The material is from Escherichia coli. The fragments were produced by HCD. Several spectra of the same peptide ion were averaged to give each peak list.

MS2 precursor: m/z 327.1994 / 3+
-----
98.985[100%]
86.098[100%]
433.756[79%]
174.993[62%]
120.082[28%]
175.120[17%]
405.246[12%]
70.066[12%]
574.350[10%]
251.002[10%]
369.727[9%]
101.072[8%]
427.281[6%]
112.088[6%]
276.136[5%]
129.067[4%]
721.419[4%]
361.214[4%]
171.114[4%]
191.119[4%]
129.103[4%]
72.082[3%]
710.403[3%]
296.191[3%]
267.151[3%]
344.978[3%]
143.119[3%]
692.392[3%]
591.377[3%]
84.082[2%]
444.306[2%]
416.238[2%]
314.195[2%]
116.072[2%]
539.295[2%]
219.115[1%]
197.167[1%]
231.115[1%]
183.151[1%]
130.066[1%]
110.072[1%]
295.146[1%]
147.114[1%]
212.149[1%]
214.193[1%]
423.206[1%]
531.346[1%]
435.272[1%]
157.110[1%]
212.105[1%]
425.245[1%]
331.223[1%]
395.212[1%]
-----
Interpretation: LGAFFIRR [high, 99%]
PTMs: none | Explained intensity: 59% | Backbone bonds with an ion: 7 of 7 | Protein match: Glycerol-3-phosphate acyltransferase (plsB, P0A7A7) | Organism: Escherichia coli | Stretches of unproven order: none
Ions assigned: 86.098 (L/I immonium) | 433.756 (y7²⁺) | 120.082 (F immonium) | 175.120 (y1) | 405.246 (y6²⁺) | 574.350 (y4-NH3) | 369.727 (y5²⁺) | 101.072 (GA-CO internal) | 427.281 (y3-NH3) | 112.088 (R-NH3 immonium) | 276.136 (GAF internal) | 129.067 (GA internal) | 721.419 (y5-NH3) | 361.214 (y5-NH3²⁺) | 171.114 (b2) | 191.119 (AF-CO internal) | 296.191 (y4²⁺) | 267.151 (FF-CO internal) | 143.119 (a2) | 591.377 (y4) | 444.306 (y3) | 314.195 (y2-NH3) | 219.115 (AF internal) | 295.146 (FF internal) | 423.206 (GAFF internal) | 157.110 (y1-H2O) | 425.245 (y7-NH3²⁺) | 331.223 (y2)